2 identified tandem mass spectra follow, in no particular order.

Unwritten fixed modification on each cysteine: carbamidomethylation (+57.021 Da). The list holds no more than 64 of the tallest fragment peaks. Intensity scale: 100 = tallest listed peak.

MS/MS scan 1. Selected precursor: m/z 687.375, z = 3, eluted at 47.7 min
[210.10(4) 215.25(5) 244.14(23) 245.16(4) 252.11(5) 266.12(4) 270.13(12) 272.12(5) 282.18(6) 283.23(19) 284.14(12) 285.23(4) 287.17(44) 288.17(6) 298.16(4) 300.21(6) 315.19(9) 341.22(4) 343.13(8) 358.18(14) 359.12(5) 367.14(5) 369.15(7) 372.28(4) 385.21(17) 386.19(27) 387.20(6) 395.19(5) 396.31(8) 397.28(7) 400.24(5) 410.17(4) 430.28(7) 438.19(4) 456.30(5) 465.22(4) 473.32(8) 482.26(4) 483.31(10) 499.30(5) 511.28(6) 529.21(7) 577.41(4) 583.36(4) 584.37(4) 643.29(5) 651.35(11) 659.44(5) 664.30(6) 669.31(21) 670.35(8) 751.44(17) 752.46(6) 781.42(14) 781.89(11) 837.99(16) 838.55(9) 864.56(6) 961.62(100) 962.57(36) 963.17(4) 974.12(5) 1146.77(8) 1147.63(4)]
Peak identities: 430.28 is y4; 577.41 is y5 +F; 751.44 is y7 +SS; 864.56 is y8 +I; 961.62 is y9 +P; 1146.77 is y11 +GK; 781.42 is y15^2+; 837.99 is y16^2+ +I; 287.17 is b3 +(carb)-AGD; 386.19 is b4 +V; 499.30 is b5 +I; 669.31 is b7-H2O; 270.13 is b3-NH3 or y2-H2O; 358.18 is a4 or y10-H2O^3+; 387.20 is b4 iso1; 670.35 is b7-H2O iso1; 752.46 is y7 iso1; 962.57 is y9 iso1; 1147.63 is y11 iso1
Best hit: (carb)-AGDVITSLNGKPISSFAALR (confidence 0.85)
Molecular formula: C90H150N26O29
Theoretical neutral mass: 2059.1062 Da
Backbone bonds with an ion: 9 of 19
Order not fixed by the main ion series: A1-D3, T6-N9, G10-K11, A17-R20

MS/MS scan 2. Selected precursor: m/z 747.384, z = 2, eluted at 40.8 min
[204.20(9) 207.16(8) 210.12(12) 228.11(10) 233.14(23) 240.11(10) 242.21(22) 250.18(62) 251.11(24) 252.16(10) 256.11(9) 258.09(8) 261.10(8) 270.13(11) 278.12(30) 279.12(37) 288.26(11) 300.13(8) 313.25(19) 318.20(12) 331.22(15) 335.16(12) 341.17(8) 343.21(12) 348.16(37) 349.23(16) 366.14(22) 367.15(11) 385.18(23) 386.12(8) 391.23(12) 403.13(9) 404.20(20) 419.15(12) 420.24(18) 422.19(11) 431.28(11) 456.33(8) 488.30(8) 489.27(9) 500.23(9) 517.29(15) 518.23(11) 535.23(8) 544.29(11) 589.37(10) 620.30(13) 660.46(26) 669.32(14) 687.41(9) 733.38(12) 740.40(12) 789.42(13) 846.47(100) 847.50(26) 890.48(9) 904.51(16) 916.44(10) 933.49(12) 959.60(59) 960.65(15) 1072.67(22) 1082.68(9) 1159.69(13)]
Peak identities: 288.26 is y2 +RI; 488.30 is y4 +AE; 589.37 is y5 +T; 660.46 is y6 +A; 789.42 is y7 +E; 846.47 is y8 +G; 959.60 is y9 +I; 1072.67 is y10 +L; 1159.69 is y11 +S; 278.12 is b2 +NY; 335.16 is b3 +G; 422.19 is b4 +S; 535.23 is b5 +L; 261.10 is b2-NH3; 318.20 is b3-NH3; 404.20 is b4-H2O; 517.29 is b5-H2O; 687.41 is b7-H2O; 250.18 is a2; 620.30 is a6; 847.50 is y8 iso1; 960.65 is y9 iso1
Best hit: NYGSLIGEATAERI (confidence 0.99)
Molecular formula: C64H104N18O23
Theoretical neutral mass: 1492.7522 Da
Backbone bonds with an ion: 10 of 13
Order not fixed by the main ion series: N1-Y2, A11-E12, R13-I14

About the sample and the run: The digestion used trypsin. MS/MS fragmentation: HCD. MS2 resolution: low (0.5 m/z tolerance).